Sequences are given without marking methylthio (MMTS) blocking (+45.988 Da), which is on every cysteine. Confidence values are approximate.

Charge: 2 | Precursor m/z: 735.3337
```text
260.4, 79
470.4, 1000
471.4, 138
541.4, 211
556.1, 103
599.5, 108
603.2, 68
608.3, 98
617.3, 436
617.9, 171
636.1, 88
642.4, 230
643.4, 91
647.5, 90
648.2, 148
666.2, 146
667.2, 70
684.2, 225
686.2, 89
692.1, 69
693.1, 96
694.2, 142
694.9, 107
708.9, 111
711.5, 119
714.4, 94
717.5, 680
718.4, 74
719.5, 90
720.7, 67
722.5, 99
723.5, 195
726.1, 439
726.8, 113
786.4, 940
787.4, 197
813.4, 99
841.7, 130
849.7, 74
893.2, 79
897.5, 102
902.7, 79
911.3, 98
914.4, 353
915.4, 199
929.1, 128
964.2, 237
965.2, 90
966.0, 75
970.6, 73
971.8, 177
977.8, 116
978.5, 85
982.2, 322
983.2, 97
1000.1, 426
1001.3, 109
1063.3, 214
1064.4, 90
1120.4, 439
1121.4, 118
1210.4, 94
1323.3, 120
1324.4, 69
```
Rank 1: CSLGCQGSTAPILK
Confidence: 0.99
Modifications: only the fixed ones | Calculated monoisotopic mass: 1468.6546 Da | Error: -1.2 ppm | Backbone bonds with an ion: 9 of 13 | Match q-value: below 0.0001 | Order not shown by the fragments: C1-S2, G7-S8, P11-I12, L13-K14
Assignments:
- 260.4: y2
- 470.4: y4
- 471.4: y4 M+1
- 541.4: y5
- 556.1: b5
- 617.3: y12 2+
- 642.4: y6
- 643.4: y6 M+1
- 666.2: b6-H2O
- 684.2: b6
- 711.5: y7-H2O
- 726.1: prec-H2O 2+
- 786.4: y8
- 787.4: y8 M+1
- 897.5: y9-NH3
- 911.3: b9-H2O
- 914.4: y9
- 915.4: y9 M+1
- 929.1: b9
- 982.2: b10-H2O
- 1000.1: b10
- 1001.3: b10 M+1
- 1063.3: y10
- 1064.4: y10 M+1
- 1120.4: y11
- 1121.4: y11 M+1
- 1210.4: b12

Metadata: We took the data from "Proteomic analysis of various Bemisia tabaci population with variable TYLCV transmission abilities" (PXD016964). In terms of species, the sample is from Bemisia tabaci. Protease: trypsin. The instrument was LTQ Orbitrap Velos. MS2 resolution: low (0.5 m/z tolerance).